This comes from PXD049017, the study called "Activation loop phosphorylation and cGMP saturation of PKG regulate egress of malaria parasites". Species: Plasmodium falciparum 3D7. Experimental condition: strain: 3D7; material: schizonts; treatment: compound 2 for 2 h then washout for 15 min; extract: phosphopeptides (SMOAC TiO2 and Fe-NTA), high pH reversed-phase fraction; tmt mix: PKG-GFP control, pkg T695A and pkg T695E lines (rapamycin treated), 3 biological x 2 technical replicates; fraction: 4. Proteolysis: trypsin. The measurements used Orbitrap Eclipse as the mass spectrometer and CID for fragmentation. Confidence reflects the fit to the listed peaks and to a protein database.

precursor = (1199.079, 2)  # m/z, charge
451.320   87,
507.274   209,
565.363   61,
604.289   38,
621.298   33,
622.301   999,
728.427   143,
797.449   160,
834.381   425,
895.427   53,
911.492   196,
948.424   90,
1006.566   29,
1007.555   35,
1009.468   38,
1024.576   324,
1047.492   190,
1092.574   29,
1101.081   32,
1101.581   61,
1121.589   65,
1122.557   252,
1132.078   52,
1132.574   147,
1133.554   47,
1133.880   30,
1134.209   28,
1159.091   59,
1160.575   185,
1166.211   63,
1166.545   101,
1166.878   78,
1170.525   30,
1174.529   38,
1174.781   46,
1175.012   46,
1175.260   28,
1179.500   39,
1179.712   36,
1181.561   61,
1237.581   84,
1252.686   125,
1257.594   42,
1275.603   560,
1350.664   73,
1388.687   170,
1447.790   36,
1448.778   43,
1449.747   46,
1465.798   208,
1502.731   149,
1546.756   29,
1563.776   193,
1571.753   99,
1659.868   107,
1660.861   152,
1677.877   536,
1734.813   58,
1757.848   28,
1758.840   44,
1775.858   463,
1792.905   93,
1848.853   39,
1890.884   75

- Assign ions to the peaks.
    451.32 y1 +K[TMTpro]
  565.36 y2 +N
  728.43 y3 +Y
  895.43 y4 +S[Phospho]
  1009.47 y5 +N
  1122.56 y6 +L
  1237.58 y7 +D
  1350.66 y8 +L
  1563.78 y10 +NV
  1775.86 y12 +PD
  1890.88 y13 +D
  507.27 b2 +[TMTpro]-SD
  622.30 b3 +D
  834.38 b5 +PD
  948.42 b6 +N
  1047.49 b7 +V
  1160.58 b8 +L
  1275.60 b9 +D
  1388.69 b10 +L
  1502.73 b11 +N
  797.45 y4-H3PO4
  911.49 y5-H3PO4
  1024.58 y6-H3PO4
  1252.69 y8-H3PO4
  1465.80 y10-H3PO4
  1546.76 y10-NH3
  1677.88 y12-H3PO4
  1757.85 y12-H2O
  1758.84 y12-NH3
  1792.91 y13-H3PO4
  604.29 b3-H2O
  1257.59 b9-H2O
  1571.75 b12-H3PO4
  1734.81 b13-H3PO4
  1848.85 b14-H3PO4
  1132.57 a8

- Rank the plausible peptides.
  [TMTpro]-SDDPDNVLDLNS[Phospho]YNK[TMTpro]
Chance of being right: 0.99
Alternative assignments: none in contention